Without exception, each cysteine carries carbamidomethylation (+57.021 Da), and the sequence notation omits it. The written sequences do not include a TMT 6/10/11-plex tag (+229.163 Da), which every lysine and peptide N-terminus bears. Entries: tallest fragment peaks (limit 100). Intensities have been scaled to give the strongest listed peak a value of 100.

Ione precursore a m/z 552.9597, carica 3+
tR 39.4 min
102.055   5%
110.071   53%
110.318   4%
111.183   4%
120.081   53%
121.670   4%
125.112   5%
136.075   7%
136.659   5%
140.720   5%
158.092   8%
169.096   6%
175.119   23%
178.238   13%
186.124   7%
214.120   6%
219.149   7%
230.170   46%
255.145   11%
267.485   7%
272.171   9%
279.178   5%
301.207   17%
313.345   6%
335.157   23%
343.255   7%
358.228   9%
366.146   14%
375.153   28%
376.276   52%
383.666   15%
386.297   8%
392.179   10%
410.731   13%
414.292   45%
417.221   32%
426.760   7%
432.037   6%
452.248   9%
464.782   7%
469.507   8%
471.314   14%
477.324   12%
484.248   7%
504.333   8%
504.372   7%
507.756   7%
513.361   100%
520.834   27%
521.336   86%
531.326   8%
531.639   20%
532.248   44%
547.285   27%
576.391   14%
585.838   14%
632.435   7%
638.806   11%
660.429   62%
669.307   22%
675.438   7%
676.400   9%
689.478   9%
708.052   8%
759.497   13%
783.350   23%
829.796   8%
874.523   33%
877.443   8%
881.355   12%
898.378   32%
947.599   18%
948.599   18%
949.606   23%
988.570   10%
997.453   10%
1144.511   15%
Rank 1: ALVFVDNHDNQR
Reliability: secure, 99%
Theoretical neutral mass: 1655.8583 Da | Precursor error: -0.6 ppm | Intensity explained: 55% | Bond coverage: 10 of 11 | Precursor neutral mass: 1655.857 Da | Residues the ladder does not order: N10-Q11
Peaks accounted for: y1 = 175.12; y3 = 417.22; y4 = 532.25; y5 = 669.31; y5(2+) = 335.16; y6 = 783.35; y6(2+) = 392.18; y7 = 898.38; y8 = 997.45; y9 = 1144.51; b1 = 301.21; b2 = 414.29; b3 = 513.36; b4 = 660.43; b5 = 759.50; b6 = 874.52; b7 = 988.57; y1-NH3 = 158.09; y6-NH3(2+) = 383.67; y7-NH3 = 881.36; a2 = 386.30; a4 = 632.44; p-NH3(3+) = 547.29; immonium H = 110.07; immonium F = 120.08; intact tag = 230.17

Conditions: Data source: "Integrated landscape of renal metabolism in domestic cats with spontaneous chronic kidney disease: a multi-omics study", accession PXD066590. Organism: Felis catus. Sample details: material: kidney medulla. Enzymatic digestion was performed using trypsin. Acquired on Orbitrap Fusion Lumos.